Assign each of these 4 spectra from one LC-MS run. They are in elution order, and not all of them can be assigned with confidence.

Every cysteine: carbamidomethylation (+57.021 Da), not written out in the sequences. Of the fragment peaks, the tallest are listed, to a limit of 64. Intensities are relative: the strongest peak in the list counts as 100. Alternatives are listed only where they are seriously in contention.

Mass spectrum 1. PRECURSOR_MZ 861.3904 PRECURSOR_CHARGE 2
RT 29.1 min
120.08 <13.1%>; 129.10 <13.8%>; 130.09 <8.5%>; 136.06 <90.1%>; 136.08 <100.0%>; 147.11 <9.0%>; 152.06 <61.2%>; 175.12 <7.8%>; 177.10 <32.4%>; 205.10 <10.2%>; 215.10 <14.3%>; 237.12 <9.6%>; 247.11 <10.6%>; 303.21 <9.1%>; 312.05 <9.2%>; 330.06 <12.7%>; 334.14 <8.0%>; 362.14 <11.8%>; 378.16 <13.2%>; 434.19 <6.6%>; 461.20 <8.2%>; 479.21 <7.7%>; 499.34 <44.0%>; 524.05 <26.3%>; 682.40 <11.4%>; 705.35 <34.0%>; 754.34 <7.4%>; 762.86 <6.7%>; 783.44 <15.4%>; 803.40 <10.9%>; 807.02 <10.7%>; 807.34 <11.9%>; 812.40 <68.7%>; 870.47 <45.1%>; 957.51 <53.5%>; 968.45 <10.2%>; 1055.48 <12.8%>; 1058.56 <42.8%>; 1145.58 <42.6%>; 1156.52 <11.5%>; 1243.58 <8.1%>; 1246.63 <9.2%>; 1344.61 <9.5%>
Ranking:
* VDYTSTSSTGGS(ph)PVRK [confident, 98%]
Formula: C68H113N20O30P; Mass error: -0.4 ppm; Source protein: E3 ubiquitin-protein ligase RBBP6 (RBBP6, Q7Z6E9); Precursor neutral mass: 1720.766 Da
Fragment ions:
* 129.10 = y_1-H2O
* 130.09 = y_1-NH3
* 136.08 = imm. Y
* 147.11 = y_1
* 215.10 = b_2
* 303.21 = y_2
* 378.16 = b_3
* 461.20 = b_4-H2O
* 479.21 = b_4
* 499.34 = y_4
* 682.40 = y_7-H3PO4
* 705.35 = y_6-H2O
* 754.34 = b_7
* 762.86 = y_15-H3PO4^2
* 783.44 = y_8-H3PO4
* 812.40 = p-H3PO4^2
* 870.47 = y_9-H3PO4
* 957.51 = y_10-H3PO4
* 968.45 = y_9
* 1055.48 = y_10
* 1058.56 = y_11-H3PO4
* 1145.58 = y_12-H3PO4
* 1156.52 = y_11
* 1243.58 = y_12
* 1246.63 = y_13-H3PO4
* 1344.61 = y_13

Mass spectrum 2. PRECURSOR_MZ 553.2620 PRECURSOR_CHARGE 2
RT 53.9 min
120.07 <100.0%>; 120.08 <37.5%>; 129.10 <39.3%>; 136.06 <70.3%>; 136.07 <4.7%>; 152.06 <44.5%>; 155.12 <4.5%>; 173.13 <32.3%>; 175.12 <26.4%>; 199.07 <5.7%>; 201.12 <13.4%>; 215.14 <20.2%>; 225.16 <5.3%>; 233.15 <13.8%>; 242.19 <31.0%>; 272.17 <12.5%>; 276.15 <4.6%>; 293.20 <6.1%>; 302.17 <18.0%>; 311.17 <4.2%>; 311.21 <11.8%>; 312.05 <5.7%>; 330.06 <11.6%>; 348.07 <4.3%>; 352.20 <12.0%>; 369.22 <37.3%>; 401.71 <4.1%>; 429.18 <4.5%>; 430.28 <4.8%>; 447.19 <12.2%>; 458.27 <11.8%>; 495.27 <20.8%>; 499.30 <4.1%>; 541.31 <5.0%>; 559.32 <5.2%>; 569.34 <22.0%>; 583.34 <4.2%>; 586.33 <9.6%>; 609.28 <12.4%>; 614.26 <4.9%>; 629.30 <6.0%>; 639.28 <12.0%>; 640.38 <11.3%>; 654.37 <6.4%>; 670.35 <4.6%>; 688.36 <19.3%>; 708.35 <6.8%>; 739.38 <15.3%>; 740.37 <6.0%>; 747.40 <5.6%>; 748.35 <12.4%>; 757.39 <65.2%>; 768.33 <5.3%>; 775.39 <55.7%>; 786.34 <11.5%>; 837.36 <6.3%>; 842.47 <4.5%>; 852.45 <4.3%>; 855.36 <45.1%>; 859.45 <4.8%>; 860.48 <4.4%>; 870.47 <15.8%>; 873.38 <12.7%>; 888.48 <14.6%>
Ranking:
* KLS(ph)FTESLT [probable, 95%]
Formula: C46H77N10O19P; Mass error: -0.9 ppm; Source protein: Nuclear factor NF-kappa-B p105 subunit (NFKB1, P19838); Precursor neutral mass: 1104.509 Da
Fragment ions:
* 120.07 = y_1
* 120.08 = imm. F
* 173.13 = int SL-CO
* 201.12 = int SL
* 215.14 = y_2-H2O
* 225.16 = b_2-NH3
* 233.15 = y_2
* 242.19 = b_2
* 302.17 = y_3-H2O
* 311.21 = b_3-H3PO4
* 458.27 = b_4-H3PO4
* 559.32 = b_5-H3PO4
* 639.28 = b_5-H2O
* 688.36 = b_6-H3PO4
* 768.33 = b_6-H2O
* 775.39 = b_7-H3PO4
* 786.34 = b_6
* 855.36 = b_7-H2O
* 873.38 = b_7
* 888.48 = b_8-H3PO4

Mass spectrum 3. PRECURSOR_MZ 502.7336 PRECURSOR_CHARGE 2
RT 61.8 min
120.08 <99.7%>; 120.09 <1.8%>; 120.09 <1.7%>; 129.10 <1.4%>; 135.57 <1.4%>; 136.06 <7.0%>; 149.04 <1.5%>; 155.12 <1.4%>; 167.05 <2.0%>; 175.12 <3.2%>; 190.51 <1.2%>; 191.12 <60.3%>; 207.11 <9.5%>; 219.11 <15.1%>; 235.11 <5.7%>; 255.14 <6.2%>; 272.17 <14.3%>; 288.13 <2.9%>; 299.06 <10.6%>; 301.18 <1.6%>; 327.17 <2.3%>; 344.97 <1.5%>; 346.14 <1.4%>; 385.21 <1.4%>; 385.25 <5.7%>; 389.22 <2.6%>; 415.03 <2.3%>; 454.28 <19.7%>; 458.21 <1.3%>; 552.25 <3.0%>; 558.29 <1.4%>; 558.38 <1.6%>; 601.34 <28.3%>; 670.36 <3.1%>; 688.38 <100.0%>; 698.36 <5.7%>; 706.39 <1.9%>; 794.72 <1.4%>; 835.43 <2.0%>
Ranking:
* AFSFS(ph)LPR [confident, 99%]
Formula: C44H66N11O14P; Mass error: -0.2 ppm; Source protein: RAS guanyl-releasing protein 2 (RASGRP2, Q7LDG7); Precursor neutral mass: 1003.453 Da
Fragment ions:
* 120.08 = imm. F
* 175.12 = y_1
* 191.12 = a_2
* 207.11 = int FS-CO
* 219.11 = b_2
* 235.11 = int FS
* 255.14 = y_2-NH3
* 272.17 = y_2
* 288.13 = b_3-H2O
* 301.18 = y_5-H3PO4^2
* 385.25 = y_3
* 454.28 = y_4-H3PO4
* 458.21 = y_7-H2O^2
* 552.25 = y_4
* 601.34 = y_5-H3PO4
* 688.38 = y_6-H3PO4
* 835.43 = y_7-H3PO4

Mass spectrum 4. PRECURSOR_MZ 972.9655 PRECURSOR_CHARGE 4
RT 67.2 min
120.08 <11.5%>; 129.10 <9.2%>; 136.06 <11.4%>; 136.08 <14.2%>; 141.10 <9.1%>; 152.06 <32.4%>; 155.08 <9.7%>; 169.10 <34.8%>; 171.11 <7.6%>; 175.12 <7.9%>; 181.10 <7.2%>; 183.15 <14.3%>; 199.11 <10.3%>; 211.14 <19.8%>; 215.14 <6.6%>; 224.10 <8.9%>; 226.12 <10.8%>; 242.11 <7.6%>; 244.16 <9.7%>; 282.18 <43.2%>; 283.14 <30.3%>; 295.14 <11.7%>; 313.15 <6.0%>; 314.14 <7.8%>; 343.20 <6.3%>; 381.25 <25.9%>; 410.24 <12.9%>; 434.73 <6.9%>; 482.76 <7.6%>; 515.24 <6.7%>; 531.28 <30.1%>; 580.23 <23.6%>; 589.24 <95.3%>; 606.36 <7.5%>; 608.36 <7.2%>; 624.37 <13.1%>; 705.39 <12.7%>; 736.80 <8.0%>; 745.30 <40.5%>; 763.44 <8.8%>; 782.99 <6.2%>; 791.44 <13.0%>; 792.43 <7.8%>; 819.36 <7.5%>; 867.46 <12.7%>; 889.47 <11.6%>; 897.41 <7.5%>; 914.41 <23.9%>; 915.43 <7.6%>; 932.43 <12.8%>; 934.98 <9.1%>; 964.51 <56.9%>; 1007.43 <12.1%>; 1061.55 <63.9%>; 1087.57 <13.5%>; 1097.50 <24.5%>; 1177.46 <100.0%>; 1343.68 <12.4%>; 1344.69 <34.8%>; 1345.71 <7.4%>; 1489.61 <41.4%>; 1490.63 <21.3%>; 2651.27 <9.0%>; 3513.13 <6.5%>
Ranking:
* ENSGSSSIGIPIAVPTPSPPTIGPAAPGSAPGSQY(ph)GTMTR as its M+1 isotope [possible, 60%]
* none of these [possible, 40%]
Precursor neutral mass: 3887.833 Da (M+1 peak)
Fragment ions:
* 136.08 = imm. Y
* 175.12 = y_1
* 224.10 = int PGS-H2O
* 226.12 = int GPA
* 242.11 = int PGS
* 282.18 = int PIA
* 283.14 = y_5^2
* 313.15 = int APGS
* 381.25 = int IGIP
* 580.23 = y_10-H2O^2
* 589.24 = y_10^2
* 736.80 = y_14-NH3^2
* 745.30 = y_14^2
* 819.36 = b_9
* 914.41 = b_10-H2O
* 932.43 = b_10
* 1097.50 = y_22^2
* 1177.46 = y_10
* 1489.61 = y_14

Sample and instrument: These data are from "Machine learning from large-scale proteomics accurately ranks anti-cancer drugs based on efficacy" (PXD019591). The biological source of the sample is Homo sapiens. Recorded for this sample: material: cancer cell line. Proteins were proteolysed with trypsin. Mass spectrometer Q Exactive Plus, fragmentation HCD.